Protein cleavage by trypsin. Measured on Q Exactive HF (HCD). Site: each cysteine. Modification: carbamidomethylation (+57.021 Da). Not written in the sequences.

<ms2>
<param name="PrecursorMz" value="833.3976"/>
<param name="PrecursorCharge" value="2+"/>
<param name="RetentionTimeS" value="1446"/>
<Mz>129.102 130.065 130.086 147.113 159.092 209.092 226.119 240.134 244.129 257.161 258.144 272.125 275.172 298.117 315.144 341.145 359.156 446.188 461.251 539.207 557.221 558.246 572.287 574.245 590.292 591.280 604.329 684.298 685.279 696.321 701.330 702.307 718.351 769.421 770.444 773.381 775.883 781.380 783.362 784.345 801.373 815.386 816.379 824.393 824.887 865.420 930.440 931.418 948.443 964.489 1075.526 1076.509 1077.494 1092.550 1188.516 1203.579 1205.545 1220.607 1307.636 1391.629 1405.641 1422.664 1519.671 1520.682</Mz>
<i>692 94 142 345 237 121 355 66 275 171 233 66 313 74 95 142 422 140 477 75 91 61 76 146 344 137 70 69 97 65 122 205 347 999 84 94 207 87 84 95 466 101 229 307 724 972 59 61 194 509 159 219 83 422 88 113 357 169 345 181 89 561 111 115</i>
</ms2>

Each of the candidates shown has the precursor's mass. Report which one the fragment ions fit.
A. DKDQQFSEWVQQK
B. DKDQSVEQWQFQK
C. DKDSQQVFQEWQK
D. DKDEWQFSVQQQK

Best fit: C

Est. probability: 0.99
Identified fragments:
129.102	y1-18
130.086	y1-17
147.113	y1
159.092	immonium W
226.119	b2-18
244.129	b2
257.161	y2-18
258.144	y2-17
275.172	y2
315.144	int(WQ)
341.145	b3-18
359.156	b3
446.188	b4
461.251	y3
557.221	b5-17
572.287	y4-18
574.245	b5
590.292	y4
684.298	b6-18
685.279	b6-17
696.321	b11^2
701.330	y5-17
702.307	b6
718.351	y5
773.381	a7
775.883	y12^2
783.362	b7-18
784.345	b7-17
801.373	b7
824.393	parent-18^2
824.887	parent-17^2
865.420	y6
930.440	b8-18
931.418	b8-17
948.443	b8
964.489	y7
1075.526	y8-17
1076.509	b9
1092.550	y8
1188.516	b10-17
1203.579	y9-17
1205.545	b10
1220.607	y9
1307.636	y10
1391.629	b11
1405.641	y11-17
1422.664	y11
1519.671	b12
1520.682	b12 M+1